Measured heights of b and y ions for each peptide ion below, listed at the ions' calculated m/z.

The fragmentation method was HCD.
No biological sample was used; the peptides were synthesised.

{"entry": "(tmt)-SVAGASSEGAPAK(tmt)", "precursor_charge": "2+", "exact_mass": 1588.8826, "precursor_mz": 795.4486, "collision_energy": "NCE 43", "MZ": [544.366,317.202,376.276,416.271,487.308,615.366,975.494,672.424,702.398,1046.532,918.473,447.313,789.430,888.499,1103.589,801.467,1174.627,1214.621], "RelativeIntensity": [1000,880,610,550,410,300,260,200,160,130,120,100,90,60,50,40,30,10], "ion": ["y3","b1","y1","b2","b3","b5","b9","y5","b6","b10","b8","y2","b7","y7","y10","y6","y11","b12"]}

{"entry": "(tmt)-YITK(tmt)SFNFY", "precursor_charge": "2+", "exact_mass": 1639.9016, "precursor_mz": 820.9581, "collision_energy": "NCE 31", "MZ": [656.887,730.421,393.234,1248.683,1135.599,599.865,482.815,506.318,526.331,1034.551,607.365,329.150,964.623,1051.655,1312.767,1198.724,182.081], "RelativeIntensity": [1000,620,350,280,270,250,200,200,150,120,100,50,50,40,40,30,10], "ion": ["b7^2+","b8^2+","b1","y8","y7","b6^2+","b4^2+","b2","b5^2+","y6","b3","y2","b4","b5","b7","b6","y1"]}

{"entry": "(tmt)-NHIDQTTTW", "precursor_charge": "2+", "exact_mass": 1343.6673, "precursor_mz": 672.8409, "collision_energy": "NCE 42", "MZ": [481.272,355.195,709.383,344.213,594.356,205.097,419.224,306.145,837.442,938.489], "RelativeIntensity": [1000,520,390,300,190,150,120,80,70,10], "ion": ["b2","b4^2+","b4","b1","b3","y1","b5^2+","y2","b5","b6"]}

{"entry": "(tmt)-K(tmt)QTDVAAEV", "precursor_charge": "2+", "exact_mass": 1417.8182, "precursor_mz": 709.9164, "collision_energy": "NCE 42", "MZ": [466.284,551.337,515.818,586.856,931.561,651.377,587.428,1030.630,1101.667,118.086,715.487], "RelativeIntensity": [1000,240,220,80,80,30,20,20,20,10,10], "ion": ["b4^2+","b6^2+","b5^2+","b7^2+","b4","b8^2+","b1","b5","b6","y1","b2"]}

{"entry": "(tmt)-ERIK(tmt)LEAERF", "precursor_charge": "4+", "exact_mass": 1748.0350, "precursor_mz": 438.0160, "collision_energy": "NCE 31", "MZ": [476.626,522.267,651.310,409.932,561.329,764.394,258.161,433.611,617.871], "RelativeIntensity": [1000,1000,1000,667,667,667,333,333,333], "ion": ["b8^3+","y4","y5","b6^3+","y7^2+","y6","b2^2+","b7^3+","y8^2+"]}

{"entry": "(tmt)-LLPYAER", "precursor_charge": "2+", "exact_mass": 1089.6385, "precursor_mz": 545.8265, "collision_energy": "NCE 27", "MZ": [175.119,456.338,343.254,635.315,916.534,748.399,716.454,787.492,304.162,375.199,553.391,318.161], "RelativeIntensity": [1000,480,400,250,240,150,130,130,20,20,20,10], "ion": ["y1","b2","b1","y5","b6","y6","b4","b5","y2","y3","b3","y5^2+"]}